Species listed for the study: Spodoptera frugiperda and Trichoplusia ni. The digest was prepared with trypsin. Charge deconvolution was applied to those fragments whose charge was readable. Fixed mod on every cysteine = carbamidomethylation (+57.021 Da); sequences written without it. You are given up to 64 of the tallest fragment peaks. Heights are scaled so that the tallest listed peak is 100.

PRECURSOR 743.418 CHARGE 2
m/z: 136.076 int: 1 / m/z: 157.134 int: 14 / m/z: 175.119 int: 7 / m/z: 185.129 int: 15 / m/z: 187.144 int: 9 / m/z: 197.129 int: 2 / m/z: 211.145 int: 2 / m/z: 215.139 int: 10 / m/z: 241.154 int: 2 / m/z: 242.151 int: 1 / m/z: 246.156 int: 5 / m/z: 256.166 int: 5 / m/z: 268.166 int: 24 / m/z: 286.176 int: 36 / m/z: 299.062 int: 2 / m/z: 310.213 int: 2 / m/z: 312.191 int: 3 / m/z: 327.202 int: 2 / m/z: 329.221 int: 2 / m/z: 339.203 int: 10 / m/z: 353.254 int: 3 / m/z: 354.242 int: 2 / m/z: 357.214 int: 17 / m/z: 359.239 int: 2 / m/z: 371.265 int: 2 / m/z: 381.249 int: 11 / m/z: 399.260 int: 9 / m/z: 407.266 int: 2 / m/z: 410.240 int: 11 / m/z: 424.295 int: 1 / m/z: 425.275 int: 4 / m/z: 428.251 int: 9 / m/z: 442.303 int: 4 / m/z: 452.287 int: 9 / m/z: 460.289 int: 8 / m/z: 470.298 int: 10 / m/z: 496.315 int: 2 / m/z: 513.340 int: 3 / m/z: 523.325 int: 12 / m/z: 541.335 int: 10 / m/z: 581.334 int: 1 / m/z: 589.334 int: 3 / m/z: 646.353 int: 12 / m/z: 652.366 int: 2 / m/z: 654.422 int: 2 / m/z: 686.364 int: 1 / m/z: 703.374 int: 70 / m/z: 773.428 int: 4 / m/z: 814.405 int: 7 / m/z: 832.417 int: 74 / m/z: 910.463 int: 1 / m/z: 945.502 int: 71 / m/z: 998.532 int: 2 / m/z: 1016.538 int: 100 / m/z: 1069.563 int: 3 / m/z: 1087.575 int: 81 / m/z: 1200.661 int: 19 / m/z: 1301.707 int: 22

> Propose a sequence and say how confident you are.
* AITLAALEGGETIAR: 99%

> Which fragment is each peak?
y1 +R 175.119, y2 +A 246.156, y3 +I 359.239, y4 +T 460.289, y5 +E 589.334, y6 +G 646.353, y7 +G 703.374, y8 +E 832.417, y9 +L 945.502, y10 +A 1016.538, y11 +A 1087.575, y12 +L 1200.661, y13 +T 1301.707, b2 +AI 185.129, b3 +T 286.176, b4 +L 399.260, b5 +A 470.298, b6 +A 541.335, b7 +L 654.422, y8-H2O 814.405, y10-H2O 998.532, y11-H2O 1069.563, b3-H2O 268.166, b4-H2O 381.249, b5-H2O 452.287, b6-H2O 523.325, a2 157.134, a4 371.265, a5 442.303, a6 513.340, internal-IT-CO 187.144, internal-IT-H2O 197.129, internal-IT 215.139, internal-LAA 256.166, internal-TLAA 357.214